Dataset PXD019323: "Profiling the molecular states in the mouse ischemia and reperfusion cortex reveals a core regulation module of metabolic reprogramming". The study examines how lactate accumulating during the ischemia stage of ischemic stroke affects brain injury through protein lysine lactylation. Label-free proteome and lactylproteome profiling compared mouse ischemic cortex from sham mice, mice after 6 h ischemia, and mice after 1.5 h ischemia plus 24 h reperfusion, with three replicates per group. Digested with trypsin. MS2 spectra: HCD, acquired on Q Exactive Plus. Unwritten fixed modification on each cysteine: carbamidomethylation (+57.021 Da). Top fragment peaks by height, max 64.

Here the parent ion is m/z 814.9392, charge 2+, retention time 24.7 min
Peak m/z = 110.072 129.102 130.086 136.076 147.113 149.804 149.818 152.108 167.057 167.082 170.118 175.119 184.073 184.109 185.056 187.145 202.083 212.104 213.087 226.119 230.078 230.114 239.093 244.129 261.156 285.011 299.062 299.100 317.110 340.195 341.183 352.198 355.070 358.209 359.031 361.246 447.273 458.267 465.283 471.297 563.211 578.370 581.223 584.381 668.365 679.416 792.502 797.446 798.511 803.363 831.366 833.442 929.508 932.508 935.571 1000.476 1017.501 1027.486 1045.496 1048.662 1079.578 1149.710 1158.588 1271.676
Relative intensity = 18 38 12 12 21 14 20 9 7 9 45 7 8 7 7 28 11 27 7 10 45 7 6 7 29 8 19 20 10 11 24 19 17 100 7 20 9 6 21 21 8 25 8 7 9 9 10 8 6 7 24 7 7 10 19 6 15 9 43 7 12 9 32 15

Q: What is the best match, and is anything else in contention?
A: NDSYTLHK[+86.0368]ILPNK (strong)

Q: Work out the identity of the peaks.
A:
* 110.072 = imm(H)
* 129.102 = y1-H2O
* 130.086 = y1-NH3
* 136.076 = imm(Y)
* 147.113 = y1
* 184.109 = int. PN-CO
* 202.083 = a2
* 212.104 = int. PN
* 230.078 = b2
* 244.129 = y2-NH3
* 261.156 = y2
* 299.100 = b3-H2O
* 317.110 = b3
* 341.183 = y3-NH3
* 352.198 = int. HK[+86.0368]
* 358.209 = y3
* 465.283 = int. LHK[+86.0368]
* 471.297 = y4
* 563.211 = b5-H2O
* 578.370 = int. LHK[+86.0368]I
* 581.223 = b5
* 584.381 = y5
* 798.511 = y6
* 831.366 = b7
* 935.571 = y7
* 1017.501 = a8
* 1027.486 = b8-H2O
* 1045.496 = b8
* 1048.662 = y8
* 1149.710 = y9
* 1158.588 = b9
* 1271.676 = b10

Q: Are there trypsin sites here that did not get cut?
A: None were missed.

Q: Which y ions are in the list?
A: y1, y2, y3, y4, y5, y6, y7, y8 and y9.